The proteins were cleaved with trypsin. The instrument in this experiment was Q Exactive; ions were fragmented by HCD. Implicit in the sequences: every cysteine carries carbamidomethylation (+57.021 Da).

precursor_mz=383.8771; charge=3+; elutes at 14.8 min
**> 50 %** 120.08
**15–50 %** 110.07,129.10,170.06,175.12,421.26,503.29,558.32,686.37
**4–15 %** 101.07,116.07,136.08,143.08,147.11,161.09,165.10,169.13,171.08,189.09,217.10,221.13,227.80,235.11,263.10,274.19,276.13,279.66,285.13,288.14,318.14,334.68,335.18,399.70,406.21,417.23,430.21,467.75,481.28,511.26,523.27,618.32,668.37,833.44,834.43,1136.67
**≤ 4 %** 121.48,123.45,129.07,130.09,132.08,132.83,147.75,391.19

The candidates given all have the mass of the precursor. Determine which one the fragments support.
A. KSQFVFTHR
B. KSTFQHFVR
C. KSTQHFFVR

The peptide is KSTFQHFVR (B). Matched b and y fragment ions: 3 for A, 10 for B and 7 for C.

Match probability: 99%
Peak annotations:
175.12	y(1)
274.19	y(2)
421.26	y(3)
558.32	y(4)
279.66	y(4) 2+
686.37	y(5)
833.44	y(6)
417.23	y(6) 2+
467.75	y(7) 2+
511.26	y(8) 2+
335.18	y(5)-NH3 2+
430.21	b(7)-NH3 2+
161.09	int(ST-CO)
171.08	int(ST-H2O)
189.09	int(ST)
276.13	int(FQ)
285.13	int(HF)
101.07	imm. Q
110.07	imm. H
120.08	imm. F